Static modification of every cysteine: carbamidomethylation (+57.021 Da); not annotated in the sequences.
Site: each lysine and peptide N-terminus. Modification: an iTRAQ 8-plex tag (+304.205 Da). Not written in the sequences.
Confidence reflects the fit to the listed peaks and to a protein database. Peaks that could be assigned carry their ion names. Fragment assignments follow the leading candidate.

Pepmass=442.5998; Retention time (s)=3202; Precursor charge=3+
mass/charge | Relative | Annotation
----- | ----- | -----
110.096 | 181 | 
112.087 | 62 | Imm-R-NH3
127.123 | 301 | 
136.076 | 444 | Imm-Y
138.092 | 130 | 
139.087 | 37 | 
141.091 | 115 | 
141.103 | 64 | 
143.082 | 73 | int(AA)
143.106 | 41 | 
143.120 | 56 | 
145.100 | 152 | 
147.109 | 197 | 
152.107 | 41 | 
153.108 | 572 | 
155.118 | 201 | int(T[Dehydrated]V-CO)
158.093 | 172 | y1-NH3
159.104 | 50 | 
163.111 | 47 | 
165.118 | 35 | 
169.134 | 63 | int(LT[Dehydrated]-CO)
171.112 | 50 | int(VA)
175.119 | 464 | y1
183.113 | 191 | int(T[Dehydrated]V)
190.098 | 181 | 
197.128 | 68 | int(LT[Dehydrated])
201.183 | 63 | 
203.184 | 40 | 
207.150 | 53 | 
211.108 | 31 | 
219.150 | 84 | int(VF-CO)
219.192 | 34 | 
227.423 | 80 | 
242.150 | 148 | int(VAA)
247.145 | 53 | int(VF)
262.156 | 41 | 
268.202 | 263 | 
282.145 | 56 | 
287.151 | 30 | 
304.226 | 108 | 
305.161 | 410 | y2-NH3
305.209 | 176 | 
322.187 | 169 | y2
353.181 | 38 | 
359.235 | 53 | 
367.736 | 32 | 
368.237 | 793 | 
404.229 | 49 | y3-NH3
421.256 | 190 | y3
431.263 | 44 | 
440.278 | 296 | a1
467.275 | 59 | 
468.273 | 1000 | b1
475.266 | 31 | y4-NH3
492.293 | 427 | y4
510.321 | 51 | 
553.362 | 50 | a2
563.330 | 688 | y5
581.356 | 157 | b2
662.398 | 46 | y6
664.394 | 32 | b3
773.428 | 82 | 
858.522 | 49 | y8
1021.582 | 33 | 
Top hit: YLT[Dehydrated]VAAVFR [0.90]
Molecular formula: C57[13C]7H100N15[15N]O14
Calculated mass: 1324.7810 Da
Error: -2.6 ppm
Share of listed intensity explained: 57%
Cleavages seen: 8 of 8

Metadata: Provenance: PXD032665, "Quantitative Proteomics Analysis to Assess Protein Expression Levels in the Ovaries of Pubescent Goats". The sample material stems from Capra hircus. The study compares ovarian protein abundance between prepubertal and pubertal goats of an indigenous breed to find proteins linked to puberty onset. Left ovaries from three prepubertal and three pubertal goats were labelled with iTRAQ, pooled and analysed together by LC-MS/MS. Recorded for this sample: strain: Anhui white goat; material: ovary; itraq mix: prepubertal and pubertal ovaries. The proteins were cleaved with trypsin. The instrument used was Q Exactive HF.